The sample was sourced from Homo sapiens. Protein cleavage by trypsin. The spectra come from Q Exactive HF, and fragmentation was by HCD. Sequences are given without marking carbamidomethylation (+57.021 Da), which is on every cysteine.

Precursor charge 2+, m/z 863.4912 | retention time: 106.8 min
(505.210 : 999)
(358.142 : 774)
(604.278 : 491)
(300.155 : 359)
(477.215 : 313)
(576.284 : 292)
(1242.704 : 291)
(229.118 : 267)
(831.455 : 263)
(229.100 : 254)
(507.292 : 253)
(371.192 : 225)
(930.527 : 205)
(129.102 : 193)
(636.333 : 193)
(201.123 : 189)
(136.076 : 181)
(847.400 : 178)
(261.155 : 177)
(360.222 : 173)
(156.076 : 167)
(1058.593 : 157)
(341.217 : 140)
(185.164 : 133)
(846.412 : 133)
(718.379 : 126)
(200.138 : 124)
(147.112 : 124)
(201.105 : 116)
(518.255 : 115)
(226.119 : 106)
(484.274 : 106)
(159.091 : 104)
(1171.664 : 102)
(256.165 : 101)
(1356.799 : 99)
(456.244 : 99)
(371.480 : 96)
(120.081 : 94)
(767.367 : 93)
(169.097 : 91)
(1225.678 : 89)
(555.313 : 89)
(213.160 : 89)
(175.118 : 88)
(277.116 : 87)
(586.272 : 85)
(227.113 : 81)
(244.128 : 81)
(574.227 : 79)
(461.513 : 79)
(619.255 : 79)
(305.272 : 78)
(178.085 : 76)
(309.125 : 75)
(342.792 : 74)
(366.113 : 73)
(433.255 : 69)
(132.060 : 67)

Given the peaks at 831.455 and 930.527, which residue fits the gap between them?
Spacing 99.072 -> valine (V), residue mass 99.068.

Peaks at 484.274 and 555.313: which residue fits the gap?
The distance between the peaks is 71.039, which fits the residue mass of alanine (A), 71.037.

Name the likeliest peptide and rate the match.
VEAAIALQVLISNQEK, probability 99%

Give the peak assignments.
300.155 (b3) | 1242.704 (y11) | 229.118 (b2) | 831.455 (y7) | 371.192 (b4) | 930.527 (y8) | 129.102 (y1-18) | 201.123 (a2) | 341.217 (LQV internal) | 147.112 (y1) | 518.255 (y4) | 484.274 (b5) | 1171.664 (y10) | 256.165 (AAI internal) | 1225.678 (y11-17) | 555.313 (b6)